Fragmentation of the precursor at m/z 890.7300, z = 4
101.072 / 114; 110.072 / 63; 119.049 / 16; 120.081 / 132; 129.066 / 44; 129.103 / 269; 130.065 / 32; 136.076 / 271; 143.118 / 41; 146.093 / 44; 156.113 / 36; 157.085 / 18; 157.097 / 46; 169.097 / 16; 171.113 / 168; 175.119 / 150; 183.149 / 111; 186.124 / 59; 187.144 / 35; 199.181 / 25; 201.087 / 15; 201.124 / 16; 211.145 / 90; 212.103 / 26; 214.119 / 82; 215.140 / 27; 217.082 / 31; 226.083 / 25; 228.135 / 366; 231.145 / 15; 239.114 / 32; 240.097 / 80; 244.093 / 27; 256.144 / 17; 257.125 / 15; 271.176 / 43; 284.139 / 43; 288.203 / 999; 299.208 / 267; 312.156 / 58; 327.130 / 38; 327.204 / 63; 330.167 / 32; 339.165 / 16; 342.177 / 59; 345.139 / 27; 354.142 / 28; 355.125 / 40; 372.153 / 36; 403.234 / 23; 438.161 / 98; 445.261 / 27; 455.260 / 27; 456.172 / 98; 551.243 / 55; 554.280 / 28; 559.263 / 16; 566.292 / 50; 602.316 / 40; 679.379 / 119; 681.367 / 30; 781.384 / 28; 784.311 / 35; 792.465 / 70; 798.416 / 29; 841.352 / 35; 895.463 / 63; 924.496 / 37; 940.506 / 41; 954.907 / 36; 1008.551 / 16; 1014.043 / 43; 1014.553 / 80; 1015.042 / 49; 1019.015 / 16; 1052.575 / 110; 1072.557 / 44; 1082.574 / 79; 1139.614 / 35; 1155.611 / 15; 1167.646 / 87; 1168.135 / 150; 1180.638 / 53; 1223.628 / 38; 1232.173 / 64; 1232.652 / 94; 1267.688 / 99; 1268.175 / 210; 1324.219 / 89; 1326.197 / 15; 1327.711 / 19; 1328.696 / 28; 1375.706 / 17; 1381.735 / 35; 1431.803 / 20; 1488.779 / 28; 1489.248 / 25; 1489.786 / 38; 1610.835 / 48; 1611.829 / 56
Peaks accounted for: 101.07: imm. Q | 110.07: imm. H | 120.08: imm. F | 129.10: internal GV-28 | 136.08: imm. Y | 143.12: a2 | 157.10: internal GV | 171.11: b2 | 175.12: y1 | 183.15: internal IP-28 | 187.14: internal TI-28 | 201.09: internal AE | 211.15: internal IP | 214.12: internal GGV | 215.14: internal TI | 217.08: internal DT | 228.14: b3 | 244.09: internal QD | 256.14: internal PW-28 | 257.13: internal QQ | 271.18: y2-17 | 284.14: internal PW | 288.20: y2 | 299.21: a4 | 312.16: internal DTI-18 | 327.13: internal QDT-18 | 327.20: b4 | 330.17: internal DTI | 342.18: internal GGVQ | 345.14: internal QDT | 372.15: internal QQD | 403.23: y3 | 445.26: y7^2+ | 455.26: b5 | 559.26: internal PWFQ | 566.29: y4 | 602.32: internal PIIYD | 679.38: y5 | 781.38: b8-18 | 792.47: y6 | 895.46: b9-17 | 940.51: y14^2+ | 1008.55: b10-17 | 1014.04: y15^2+ | 1014.55: b19-18^2+ | 1015.04: b19-17^2+ | 1052.58: y8 | 1082.57: y16^2+ | 1167.65: y18^2+ | 1180.64: y9 | 1223.63: y19-17^2+ | 1232.17: y19^2+ | 1267.69: y20^2+ | 1324.22: y21^2+ | 1327.71: y10 | 1375.71: b24-17^2+ | 1488.78: y24^2+ | 1610.84: y12 | 1611.83: y12 13C
First choice: IGGVQQDTILAEGLHFRIPWFQYPIIYDIR via the M+1 peak
Chance of being right: 90%
Calculated mass: 3557.8823 Da
Protein's organism: Homo sapiens
Order taken from the database: I1-G2, D7-I9, G13-L14, R17-I18, P19-W20

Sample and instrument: This sample is of Homo sapiens origin. Sample conditions: material: peripheral blood mononuclear cells; treatment: untreated control; extract: cytoplasmic proteins; method: LC-MS/MS, Q Exactive. Enzyme used for proteolysis: trypsin. Precursors were fragmented using HCD.